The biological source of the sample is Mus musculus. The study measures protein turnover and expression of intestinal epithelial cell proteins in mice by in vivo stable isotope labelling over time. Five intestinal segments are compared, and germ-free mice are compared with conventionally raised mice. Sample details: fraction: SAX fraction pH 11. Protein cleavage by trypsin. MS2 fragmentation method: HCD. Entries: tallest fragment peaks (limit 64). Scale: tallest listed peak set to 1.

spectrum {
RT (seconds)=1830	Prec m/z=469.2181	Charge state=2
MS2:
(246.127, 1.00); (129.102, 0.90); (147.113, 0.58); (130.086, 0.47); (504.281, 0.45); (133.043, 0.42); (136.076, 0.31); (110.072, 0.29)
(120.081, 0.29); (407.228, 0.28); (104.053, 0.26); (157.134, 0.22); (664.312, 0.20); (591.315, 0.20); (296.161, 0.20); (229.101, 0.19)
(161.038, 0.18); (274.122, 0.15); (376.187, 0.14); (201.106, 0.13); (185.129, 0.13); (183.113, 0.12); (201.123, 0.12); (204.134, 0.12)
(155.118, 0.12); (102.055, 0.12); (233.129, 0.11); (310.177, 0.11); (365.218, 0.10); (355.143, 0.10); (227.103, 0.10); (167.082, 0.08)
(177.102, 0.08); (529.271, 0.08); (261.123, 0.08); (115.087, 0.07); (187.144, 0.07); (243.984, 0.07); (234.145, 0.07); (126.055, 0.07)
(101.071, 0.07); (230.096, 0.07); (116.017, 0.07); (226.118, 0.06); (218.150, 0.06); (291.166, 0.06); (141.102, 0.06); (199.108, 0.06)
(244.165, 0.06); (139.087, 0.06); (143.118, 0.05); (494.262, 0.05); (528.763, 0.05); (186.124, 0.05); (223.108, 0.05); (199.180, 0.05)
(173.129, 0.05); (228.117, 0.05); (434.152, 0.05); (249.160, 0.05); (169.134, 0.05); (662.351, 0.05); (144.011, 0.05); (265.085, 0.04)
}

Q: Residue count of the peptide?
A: 7 residues long.

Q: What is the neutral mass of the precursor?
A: 936.422 Da, the result of (m/z minus 1.00728) times 2.

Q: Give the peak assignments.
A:
| m/z | ion |
|---|---|
| 147.113 | y1 |
| 310.177 | y2 |
| 407.228 | y3 |
| 504.281 | y4 |
| 664.312 | y5 |
| 274.122 | b2 |
| 434.152 | b3 |
| 129.102 | y1-H2O |
| 130.086 | y1-NH3 |
| 133.043 | a1 |
| 246.127 | a2 |
| 355.143 | int(C(cam)PP) |
| 136.076 | imm(Y) |

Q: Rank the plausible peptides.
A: C(cam)IC(cam)PPYK [0.99]

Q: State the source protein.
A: Transmembrane protein 9B (Tmem9b, Q9JJR8), residues 45 to 51.